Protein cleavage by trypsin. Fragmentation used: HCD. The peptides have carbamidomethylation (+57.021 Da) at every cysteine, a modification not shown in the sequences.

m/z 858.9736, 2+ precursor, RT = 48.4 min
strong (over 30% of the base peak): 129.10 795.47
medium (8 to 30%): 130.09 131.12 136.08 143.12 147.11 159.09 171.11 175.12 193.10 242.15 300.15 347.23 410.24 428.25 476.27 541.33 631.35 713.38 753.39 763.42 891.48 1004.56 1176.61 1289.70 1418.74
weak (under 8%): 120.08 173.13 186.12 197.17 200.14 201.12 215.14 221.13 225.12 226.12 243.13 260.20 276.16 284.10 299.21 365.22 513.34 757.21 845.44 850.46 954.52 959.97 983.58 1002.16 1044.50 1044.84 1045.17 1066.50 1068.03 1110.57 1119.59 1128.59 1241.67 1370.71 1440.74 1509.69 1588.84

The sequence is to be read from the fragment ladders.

The precursor sits at m/z 858.9736 with charge 2+, so the neutral mass is 1715.933 Da.

y series, read from the C-terminus, starting from water plus a proton (19.018):
y1 147.11: +128.09 = K
y2 260.20: +113.09 = L/I
y3 347.23: +87.03 = S
y4 476.27: +129.04 = E
y? 763.42: +287.15 = a gap that may be M + R (this step gives no order)
y? 891.48: +128.06 = Q
y? 1004.56: +113.08 = L/I
y? 1119.59: +115.03 = D
y? 1176.61: +57.02 = G
y? 1289.70: +113.09 = L/I
y? 1418.74: +129.04 = E
y? 1588.84: +170.10 = a gap that may be A + V, or G + L/I (this step gives no order)
Delta mass, final y ion to intact peptide (MH+): 128.10 = K

With a proton (1.007) as the starting point, the b ladder from the N-terminus reads:
b2 186.12: +185.11 = a gap that may be G + K (this step gives no order)
b3 299.21: +113.09 = L/I
b4 428.25: +129.04 = E
b5 541.33: +113.08 = L/I
b7 713.38: +172.05 = a gap that may be D + G (this step gives no order)
b9 954.52: +241.14 = a gap that may be L/I + Q (this step gives no order)
b11 1128.59: +174.07 = a mass that would fit S + S
b12 1241.67: +113.08 = L/I
b13 1370.71: +129.04 = E
Delta (MH+ - H2O - last b): 328.22 = unidentified residues

The complement of y 1588.84 lies 57.01 from b 186.12: G

Together the steps give KGLELGDLQ[174.07]LESLK, with each open stretch written as its mass. L is written for L/I.

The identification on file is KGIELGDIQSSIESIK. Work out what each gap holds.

174.07 Da is SS, whose residues add up to 174.064.
Calculated mass 1715.931 Da; observed 1715.933 Da.

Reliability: 0.99
Peaks accounted for: 129.10: y1-H2O | 130.09: y1-NH3 | 147.11: y1 | 186.12: b2 | 260.20: y2 | 299.21: b3 | 300.15: int(GIE) | 347.23: y3 | 410.24: b4-H2O | 428.25: b4 | 476.27: y4 | 513.34: a5 | 541.33: b5 | 713.38: b7 | 763.42: y7 | 850.46: p-NH3++ | 891.48: y8 | 954.52: b9 | 1004.56: y9 | 1110.57: b11-H2O | 1119.59: y10 | 1128.59: b11 | 1176.61: y11 | 1241.67: b12 | 1289.70: y12 | 1370.71: b13 | 1418.74: y13 | 1588.84: y15